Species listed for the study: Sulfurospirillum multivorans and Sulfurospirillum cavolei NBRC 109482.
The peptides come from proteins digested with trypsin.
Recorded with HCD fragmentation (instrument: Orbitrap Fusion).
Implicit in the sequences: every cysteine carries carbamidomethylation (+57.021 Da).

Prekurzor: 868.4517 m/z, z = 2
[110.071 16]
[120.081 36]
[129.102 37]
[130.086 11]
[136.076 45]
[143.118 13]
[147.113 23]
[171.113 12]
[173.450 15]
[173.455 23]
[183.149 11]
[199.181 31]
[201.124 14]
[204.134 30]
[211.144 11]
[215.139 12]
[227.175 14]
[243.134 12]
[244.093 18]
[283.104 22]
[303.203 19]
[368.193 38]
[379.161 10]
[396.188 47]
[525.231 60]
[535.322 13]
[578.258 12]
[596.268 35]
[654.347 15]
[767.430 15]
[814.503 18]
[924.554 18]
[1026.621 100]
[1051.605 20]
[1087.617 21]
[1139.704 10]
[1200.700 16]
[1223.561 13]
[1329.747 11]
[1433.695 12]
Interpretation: none found
Neutral mass: 1734.889 Da